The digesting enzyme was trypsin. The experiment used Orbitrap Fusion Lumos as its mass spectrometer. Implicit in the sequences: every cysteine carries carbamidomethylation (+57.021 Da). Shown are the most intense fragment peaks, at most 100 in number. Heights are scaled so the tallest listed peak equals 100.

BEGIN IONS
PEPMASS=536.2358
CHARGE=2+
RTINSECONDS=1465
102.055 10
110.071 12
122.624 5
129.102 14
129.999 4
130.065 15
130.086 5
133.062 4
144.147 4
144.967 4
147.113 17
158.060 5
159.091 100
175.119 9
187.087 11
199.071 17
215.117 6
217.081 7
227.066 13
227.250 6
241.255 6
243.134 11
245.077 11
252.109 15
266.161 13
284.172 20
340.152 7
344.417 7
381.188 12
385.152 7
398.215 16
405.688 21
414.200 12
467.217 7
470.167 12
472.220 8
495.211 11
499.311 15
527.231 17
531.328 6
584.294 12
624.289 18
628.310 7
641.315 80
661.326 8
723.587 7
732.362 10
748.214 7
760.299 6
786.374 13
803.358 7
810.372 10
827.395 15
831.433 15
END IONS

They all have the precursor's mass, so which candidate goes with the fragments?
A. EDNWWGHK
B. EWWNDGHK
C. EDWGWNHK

Choose C, EDWGWNHK. b and y ions with a match: 5 for A, 2 for B and 8 for C.

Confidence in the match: 0.99
Interpreted peaks:
159.091: Imm-W
641.315: y5
405.688: y6-NH3^2
284.172: y2
624.289: y5-NH3
147.113: y1
527.231: precursor-H2O^2
398.215: y3
252.109: NH internal
827.395: y6
129.102: y1-H2O
227.066: b2-H2O
266.161: y2-H2O
381.188: y3-NH3
414.200: y6^2
470.167: b4-H2O
110.071: Imm-H
584.294: y4
495.211: GWNH internal
245.077: b2
810.372: y6-NH3
102.055: a1
217.081: a2
130.086: y1-NH3